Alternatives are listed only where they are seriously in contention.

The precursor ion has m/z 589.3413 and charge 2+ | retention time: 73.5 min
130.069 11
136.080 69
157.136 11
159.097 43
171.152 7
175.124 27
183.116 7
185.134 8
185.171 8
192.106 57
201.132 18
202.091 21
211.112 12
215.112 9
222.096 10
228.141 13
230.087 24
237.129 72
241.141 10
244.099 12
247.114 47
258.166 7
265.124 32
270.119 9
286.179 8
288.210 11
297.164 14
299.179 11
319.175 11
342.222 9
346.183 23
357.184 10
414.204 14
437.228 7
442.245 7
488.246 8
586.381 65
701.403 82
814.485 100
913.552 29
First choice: YTVLDGAVAIR - near certain
Modified residues: none | Calculated monoisotopic mass: 1176.6503 Da | Error: +15.1 ppm | Intensity explained: 69% | Bond coverage: 6 of 10 | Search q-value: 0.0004 | Order not fixed by the main ion series: Y1-T2, G6-A9
Labelled peaks: 814.485 -> y8; 701.403 -> y7; 237.129 -> a2; 136.080 -> a1; 586.381 -> y6; 247.114 -> b2-H2O; 265.124 -> b2; 913.552 -> y9; 175.124 -> y1; 346.183 -> b3-H2O; 201.132 -> int TV; 228.141 -> int GAV; 244.099 -> int DGA; 288.210 -> y2; 157.136 -> int AI-CO; 299.179 -> int GAVA; 357.184 -> int LDGA; 342.222 -> y3-NH3; 185.134 -> int AI; 183.116 -> int TV-H2O

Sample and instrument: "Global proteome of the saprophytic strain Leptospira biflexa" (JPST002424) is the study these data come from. Conditions of this sample: organism: Leptospira biflexa; strain: serovar Patoc strain Patoc 1 (Paris); fraction: gel section 9. The digest was prepared with trypsin. Data acquired on Q Exactive.